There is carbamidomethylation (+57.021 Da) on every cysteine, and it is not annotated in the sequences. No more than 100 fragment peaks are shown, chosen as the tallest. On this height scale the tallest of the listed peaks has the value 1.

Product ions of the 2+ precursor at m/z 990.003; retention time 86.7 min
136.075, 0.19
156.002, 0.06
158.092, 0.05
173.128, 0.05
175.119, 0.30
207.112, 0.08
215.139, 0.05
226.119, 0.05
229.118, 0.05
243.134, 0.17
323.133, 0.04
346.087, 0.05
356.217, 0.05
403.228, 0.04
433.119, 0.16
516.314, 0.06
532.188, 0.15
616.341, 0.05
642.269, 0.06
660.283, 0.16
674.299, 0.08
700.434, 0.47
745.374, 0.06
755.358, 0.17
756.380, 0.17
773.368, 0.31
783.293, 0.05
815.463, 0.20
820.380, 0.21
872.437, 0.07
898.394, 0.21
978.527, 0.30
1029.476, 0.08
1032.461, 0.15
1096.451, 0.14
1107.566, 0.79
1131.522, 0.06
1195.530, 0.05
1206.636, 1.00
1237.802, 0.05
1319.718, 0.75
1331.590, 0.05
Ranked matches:
* VSDDDKLVEYDALLLDR | very strong, 99%
Molecular formula: C86H139N21O32
Calculated mass: 1977.9895 Da
Explained intensity: 74%
Backbone bonds with an ion: 10 of 16
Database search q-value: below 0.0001
Precursor neutral mass: 1977.991 Da
Fragment assignments: 136.075 -> imm(Y); 158.092 -> y1-NH3; 175.119 -> y1; 229.118 -> internal-VE; 346.087 -> internal-DDD; 403.228 -> y3; 433.119 -> internal-SDDD; 516.314 -> y4; 532.188 -> b5; 642.269 -> b6-H2O; 660.283 -> b6; 700.434 -> y6; 745.374 -> a7; 755.358 -> b7-H2O; 773.368 -> b7; 815.463 -> y7; 872.437 -> b8; 978.527 -> y8; 1107.566 -> y9; 1206.636 -> y10; 1319.718 -> y11

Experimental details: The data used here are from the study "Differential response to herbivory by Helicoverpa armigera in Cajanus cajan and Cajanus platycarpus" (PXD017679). The sample was taken from Cajanus cajan. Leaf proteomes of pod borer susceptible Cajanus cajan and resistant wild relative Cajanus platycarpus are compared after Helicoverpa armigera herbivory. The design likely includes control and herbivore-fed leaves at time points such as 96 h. The sample: material: leaf. The peptides come from proteins digested with trypsin. Instrument used: Q Exactive HF.